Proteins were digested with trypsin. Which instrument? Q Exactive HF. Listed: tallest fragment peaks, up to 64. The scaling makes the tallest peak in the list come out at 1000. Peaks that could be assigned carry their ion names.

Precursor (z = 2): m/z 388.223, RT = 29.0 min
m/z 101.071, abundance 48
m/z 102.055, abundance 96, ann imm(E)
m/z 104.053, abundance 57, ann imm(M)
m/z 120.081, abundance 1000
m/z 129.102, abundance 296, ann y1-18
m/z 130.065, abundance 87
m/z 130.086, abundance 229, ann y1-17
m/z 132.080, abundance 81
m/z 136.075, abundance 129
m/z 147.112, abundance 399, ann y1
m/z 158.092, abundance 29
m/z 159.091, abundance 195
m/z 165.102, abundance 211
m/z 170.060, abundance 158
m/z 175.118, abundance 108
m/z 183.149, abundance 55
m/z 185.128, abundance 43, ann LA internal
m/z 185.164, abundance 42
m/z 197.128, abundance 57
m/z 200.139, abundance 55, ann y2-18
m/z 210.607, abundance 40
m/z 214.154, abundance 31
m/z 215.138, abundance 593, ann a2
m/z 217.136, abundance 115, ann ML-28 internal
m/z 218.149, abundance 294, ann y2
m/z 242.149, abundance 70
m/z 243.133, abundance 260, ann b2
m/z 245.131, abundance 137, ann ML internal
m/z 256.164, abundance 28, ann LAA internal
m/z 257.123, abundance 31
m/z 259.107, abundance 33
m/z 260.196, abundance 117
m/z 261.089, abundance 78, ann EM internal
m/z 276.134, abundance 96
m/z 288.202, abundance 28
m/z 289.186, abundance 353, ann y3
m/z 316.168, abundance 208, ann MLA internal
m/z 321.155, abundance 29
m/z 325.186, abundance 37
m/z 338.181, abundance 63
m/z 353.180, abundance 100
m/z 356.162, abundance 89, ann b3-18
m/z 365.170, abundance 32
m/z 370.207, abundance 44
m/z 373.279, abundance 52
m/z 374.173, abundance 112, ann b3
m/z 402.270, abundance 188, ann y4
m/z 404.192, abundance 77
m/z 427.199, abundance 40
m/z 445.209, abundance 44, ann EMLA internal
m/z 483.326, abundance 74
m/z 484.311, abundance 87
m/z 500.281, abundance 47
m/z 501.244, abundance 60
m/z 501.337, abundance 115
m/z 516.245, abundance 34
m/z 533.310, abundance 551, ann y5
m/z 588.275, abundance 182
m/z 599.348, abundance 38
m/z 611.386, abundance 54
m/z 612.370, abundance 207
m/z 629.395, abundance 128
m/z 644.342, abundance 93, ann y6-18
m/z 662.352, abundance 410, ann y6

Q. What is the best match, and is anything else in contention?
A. LEMLAAK (very strong, 99%)

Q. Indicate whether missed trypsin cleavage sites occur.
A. None present.

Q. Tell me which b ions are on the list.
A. b2 and b3.

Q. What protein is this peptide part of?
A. Spectrin beta chain (LOC116290061, A0A6P8HCV3, Actinia tenebrosa), residues 457 to 463.